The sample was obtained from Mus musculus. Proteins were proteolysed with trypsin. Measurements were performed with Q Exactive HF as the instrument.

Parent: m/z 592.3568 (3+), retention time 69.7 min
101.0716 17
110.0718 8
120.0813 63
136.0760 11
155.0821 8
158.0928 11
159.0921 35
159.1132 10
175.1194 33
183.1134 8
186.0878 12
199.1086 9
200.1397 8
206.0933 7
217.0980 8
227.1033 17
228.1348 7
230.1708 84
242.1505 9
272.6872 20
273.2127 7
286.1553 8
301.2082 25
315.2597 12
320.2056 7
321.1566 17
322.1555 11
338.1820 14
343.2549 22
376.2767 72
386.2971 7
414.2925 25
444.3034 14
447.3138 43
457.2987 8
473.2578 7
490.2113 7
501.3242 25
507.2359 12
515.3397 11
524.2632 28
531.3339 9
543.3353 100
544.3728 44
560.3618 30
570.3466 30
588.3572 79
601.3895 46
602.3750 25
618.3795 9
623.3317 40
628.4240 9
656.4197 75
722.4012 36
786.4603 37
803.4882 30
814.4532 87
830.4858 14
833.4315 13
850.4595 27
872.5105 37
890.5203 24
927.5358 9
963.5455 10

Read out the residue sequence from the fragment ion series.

Neutral mass 1774.049 Da (precursor m/z 592.3568, 3+).

y series from the C-terminal end, starting value H2O + H+ (19.018):
y1 376.2767: +357.2589 = K(+229.16)
y2 447.3138: +71.0371 = A
y3 544.3728: +97.0590 = P
y4 601.3895: +57.0167 = G
Interval from the last y ion to the full peptide (MH+): 1173.67 = a stretch of undetermined residues

Stepping through the b ions from the N-terminus, beginning from a proton (1.007):
b1 301.2082: +300.2009 = A with the terminal +229.16
b2 414.2925: +113.0843 = L/I
b3 543.3353: +129.0428 = E
b4 656.4197: +113.0844 = L/I
b5 803.4882: +147.0685 = F
b6 890.5203: +87.0321 = S

Given the precursor mass, the b ion at 890.5203 and the y ion at 601.3895 break bonds that are 284.15 apart: a mass that would fit Q + R

The steps fix (+229.16)-ALELFS[284.15 Da]GPAK(+229.16), where a mass stands for residues that they leave open. L = Leu or Ile.

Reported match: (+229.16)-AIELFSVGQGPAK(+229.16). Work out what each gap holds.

284.15: VGQ, 284.148 by calculation
The peptide's calculated mass is 1774.039 Da.

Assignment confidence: 0.99
Fragment annotation: Imm-Q at 101.0716; Imm-F at 120.0813; int. GP at 155.0821; int. GQ-CO at 158.0928; int. GQ at 186.0878; tag ion at 230.1708; y3^2 at 272.6872; a1 at 273.2127; b1 at 301.2082; y1 at 376.2767; a2 at 386.2971; b2 at 414.2925; y2 at 447.3138; a3 at 515.3397; b3 at 543.3353; y3 at 544.3728; y4 at 601.3895; a4 at 628.4240; b4 at 656.4197; b5 at 803.4882; b6-H2O at 872.5105; b6 at 890.5203
Probably co-isolated: (+229.16)-ITGSPEIQVVWYR/3 at m/z 593.00, with y1 at 175.1194; y2 at 338.1820; b2 at 444.3034; b3 at 501.3242; y3 at 524.2632; b4 at 588.3572; y4 at 623.3317; y5 at 722.4012; b6 at 814.4532; y6 at 850.4595; b7 at 927.5358; y7 at 963.5455